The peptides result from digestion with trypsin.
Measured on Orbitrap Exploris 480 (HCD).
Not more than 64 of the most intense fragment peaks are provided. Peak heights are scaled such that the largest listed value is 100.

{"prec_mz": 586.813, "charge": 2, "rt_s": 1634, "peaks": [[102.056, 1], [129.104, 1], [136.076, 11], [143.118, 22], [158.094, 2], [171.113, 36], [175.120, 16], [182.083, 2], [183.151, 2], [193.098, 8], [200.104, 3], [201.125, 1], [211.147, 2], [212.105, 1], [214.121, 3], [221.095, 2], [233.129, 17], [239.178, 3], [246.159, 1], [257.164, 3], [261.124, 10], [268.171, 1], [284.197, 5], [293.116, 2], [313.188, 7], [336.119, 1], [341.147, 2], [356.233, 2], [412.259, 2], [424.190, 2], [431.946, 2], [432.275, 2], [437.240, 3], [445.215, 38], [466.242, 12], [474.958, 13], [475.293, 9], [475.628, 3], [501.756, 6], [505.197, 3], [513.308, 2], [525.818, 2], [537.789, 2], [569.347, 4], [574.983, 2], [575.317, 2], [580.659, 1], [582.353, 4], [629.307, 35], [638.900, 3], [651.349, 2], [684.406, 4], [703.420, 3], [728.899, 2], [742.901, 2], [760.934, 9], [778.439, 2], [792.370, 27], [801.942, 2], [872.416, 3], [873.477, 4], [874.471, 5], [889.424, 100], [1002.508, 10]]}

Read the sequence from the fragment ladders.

Since the precursor at m/z 586.813 has charge 2+, its neutral mass is 1171.611 Da.

The y ladder begins at 19.018 (water plus a proton) and is read from the C-terminus:
y1 175.120: +156.102 = R
y2 246.159: +71.039 = A
y4 466.242: +220.083 = a mass that would fit G + Y
y5 629.307: +163.065 = Y
y6 792.370: +163.063 = Y
y7 889.424: +97.054 = P
y8 1002.508: +113.084 = L/I
From: last y ion; to: whole peptide (MH+); difference: 170.11 = a mass that would fit A + V, or G + L/I

b ladder, read from the N-terminal end, beginning with a proton (1.007):
b2 171.113: +170.106 = a mass that would fit A + V, or G + L/I
b3 284.197: +113.084 = L/I

That gives (170.106 Da)LPYY(220.083 Da)AR; these steps do not settle the rest. I and L are not distinguished.

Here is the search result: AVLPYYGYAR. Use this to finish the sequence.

AV weighs 170.106, for the gap of 170.106.
GY weighs 220.085, for the gap of 220.083.
Peptide mass: 1171.603 Da (calculated).

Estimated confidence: 0.99
Marked peaks: 136.08 = imm Y | 143.12 = a2 | 158.09 = y1-NH3 | 171.11 = b2 | 175.12 = y1 | 233.13 = int(PY-CO) | 246.16 = y2 | 261.12 = int(PY) | 284.20 = b3 | 424.19 = int(PYY) | 445.22 = y7^2 | 466.24 = y4 | 501.76 = y8^2 | 629.31 = y5 | 792.37 = y6 | 889.42 = y7 | 1002.51 = y8